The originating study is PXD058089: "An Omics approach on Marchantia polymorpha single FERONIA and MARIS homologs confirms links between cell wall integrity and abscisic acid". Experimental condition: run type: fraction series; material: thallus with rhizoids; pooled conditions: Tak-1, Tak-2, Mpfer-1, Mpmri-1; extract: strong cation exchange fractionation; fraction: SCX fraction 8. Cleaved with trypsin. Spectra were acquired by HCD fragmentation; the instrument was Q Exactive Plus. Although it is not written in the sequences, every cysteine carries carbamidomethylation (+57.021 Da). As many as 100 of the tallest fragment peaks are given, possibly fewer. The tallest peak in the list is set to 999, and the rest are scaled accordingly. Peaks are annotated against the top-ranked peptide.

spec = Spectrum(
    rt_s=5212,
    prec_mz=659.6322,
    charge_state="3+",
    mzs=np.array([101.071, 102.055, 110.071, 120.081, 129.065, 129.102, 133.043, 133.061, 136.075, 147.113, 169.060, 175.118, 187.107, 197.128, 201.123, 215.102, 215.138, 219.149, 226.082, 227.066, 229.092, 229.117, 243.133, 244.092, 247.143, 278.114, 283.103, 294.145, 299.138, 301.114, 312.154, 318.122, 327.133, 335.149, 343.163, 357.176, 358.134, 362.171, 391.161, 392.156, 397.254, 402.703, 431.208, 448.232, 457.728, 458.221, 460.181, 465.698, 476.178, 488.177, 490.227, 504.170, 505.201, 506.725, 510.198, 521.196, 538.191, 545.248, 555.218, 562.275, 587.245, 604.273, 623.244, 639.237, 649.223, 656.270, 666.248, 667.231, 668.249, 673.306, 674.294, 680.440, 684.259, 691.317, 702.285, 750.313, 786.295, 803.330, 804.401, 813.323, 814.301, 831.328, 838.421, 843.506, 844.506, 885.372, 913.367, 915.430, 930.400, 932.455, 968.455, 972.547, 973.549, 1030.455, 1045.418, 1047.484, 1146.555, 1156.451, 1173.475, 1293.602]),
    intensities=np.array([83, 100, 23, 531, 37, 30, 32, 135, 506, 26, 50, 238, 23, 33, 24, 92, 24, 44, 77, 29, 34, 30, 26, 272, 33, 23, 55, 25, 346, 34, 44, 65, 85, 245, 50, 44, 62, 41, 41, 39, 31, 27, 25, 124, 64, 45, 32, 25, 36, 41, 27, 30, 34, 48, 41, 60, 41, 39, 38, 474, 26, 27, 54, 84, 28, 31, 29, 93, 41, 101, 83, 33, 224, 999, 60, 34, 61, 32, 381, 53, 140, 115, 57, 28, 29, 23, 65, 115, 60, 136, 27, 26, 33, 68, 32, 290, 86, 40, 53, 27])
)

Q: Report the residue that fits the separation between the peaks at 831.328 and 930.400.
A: For a gap of 99.072, the match is valine (V), with residue mass 99.068.

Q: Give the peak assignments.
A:
175.118,y1
335.149,y2
448.232,y3
562.275,y4
691.317,y5
804.401,y6
402.703,y6++
932.455,y7
1047.484,y8
1146.555,y9
327.133,b2
555.218,b5
684.259,b6
831.328,b7
930.400,b8
1045.418,b9
1173.475,b10
318.122,y2-NH3
431.208,y3-NH3
545.248,y4-NH3
673.306,y5-H2O
674.294,y5-NH3
915.430,y7-NH3
457.728,y7-H2O++
458.221,y7-NH3++
1030.455,y8-NH3
538.191,b5-NH3
666.248,b6-H2O
667.231,b6-NH3
813.323,b7-H2O
814.301,b7-NH3
913.367,b8-NH3
1156.451,b10-NH3
299.138,a2
656.270,a6
803.330,a7
187.107,internal VD-CO
215.102,internal VD
215.138,internal IE-CO
219.149,internal FV-CO
226.082,internal NE-H2O
229.092,internal GGN
243.133,internal IE
244.092,internal NE
247.143,internal FV
278.114,internal YGG
343.163,internal VDQ
357.176,internal DQI
358.134,internal GGNE
362.171,internal FVD
391.161,internal NEF
392.156,internal YGGN
490.227,internal NEFV
101.071,immonium Q
102.055,immonium E
120.081,immonium F
133.043,immonium C(cam)
136.075,immonium Y

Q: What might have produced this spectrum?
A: YYGGNEFVDQIENLCR - high
Likely co-fragmented peptide: EGNPSMGCAVEYAVLHLK/3 at m/z 658.99, with y1 147.113, b3 301.114, y3 397.254, y6 680.440, y7 843.506, y8 972.547